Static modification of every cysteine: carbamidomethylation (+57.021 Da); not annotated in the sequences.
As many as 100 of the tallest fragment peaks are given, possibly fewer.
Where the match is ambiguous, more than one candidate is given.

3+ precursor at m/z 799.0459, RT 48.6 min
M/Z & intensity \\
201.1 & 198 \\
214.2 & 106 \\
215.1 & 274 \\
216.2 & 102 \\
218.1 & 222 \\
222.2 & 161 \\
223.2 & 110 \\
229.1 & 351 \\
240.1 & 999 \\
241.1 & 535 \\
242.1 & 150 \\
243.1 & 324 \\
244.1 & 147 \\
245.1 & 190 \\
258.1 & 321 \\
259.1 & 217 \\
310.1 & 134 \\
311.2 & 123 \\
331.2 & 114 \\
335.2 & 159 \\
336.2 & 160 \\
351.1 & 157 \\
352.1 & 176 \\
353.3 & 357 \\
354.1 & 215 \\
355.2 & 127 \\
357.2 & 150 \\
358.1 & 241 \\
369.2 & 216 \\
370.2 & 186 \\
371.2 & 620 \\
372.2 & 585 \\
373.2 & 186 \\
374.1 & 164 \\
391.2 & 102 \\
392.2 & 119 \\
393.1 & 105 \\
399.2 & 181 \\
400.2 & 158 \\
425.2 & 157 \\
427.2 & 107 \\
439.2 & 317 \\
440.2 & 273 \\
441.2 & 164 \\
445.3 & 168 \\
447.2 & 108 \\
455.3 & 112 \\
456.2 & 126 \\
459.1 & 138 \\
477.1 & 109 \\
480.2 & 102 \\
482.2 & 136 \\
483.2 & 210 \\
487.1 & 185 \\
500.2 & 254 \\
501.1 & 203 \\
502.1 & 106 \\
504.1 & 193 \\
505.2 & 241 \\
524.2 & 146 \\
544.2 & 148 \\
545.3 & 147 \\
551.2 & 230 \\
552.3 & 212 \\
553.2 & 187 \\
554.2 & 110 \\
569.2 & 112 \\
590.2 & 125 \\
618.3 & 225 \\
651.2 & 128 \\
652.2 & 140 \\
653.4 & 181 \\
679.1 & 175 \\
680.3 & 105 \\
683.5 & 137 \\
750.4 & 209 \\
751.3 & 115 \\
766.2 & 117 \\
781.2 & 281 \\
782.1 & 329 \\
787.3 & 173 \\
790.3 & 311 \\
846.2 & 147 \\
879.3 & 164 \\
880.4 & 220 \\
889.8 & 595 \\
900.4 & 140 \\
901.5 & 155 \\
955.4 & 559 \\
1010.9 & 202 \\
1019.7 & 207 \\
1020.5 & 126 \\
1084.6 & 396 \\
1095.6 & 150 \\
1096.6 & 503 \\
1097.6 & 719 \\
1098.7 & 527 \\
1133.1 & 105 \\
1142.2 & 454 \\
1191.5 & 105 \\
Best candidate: LDEEMSEIRGEVQEAQAAFSR (0.99)
Mods: none | Mass error: +1.6 ppm | Intensity explained: 17% | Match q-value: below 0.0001 | Species: Bacillus subtilis
Fragment matches: 201.1 a2; 229.1 b2; 358.1 b3; 480.2 y4; 487.1 b4; 551.2 y5; 618.3 b5 or y11++; 679.1 y6; 750.4 y7; 751.3 y7 iso1; 846.2 y15++; 879.3 y8; 889.8 y16++; 955.4 y17++; 1019.7 y18++

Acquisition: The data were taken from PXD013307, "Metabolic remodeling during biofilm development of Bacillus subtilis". The material is from Bacillus subtilis subsp. subtilis NCIB 3610 = ATCC 6051 = DSM 10. Proteolytic enzyme: trypsin. Tandem mass spectra were obtained by HCD. The fragment scans are low resolution (about ±0.5 m/z).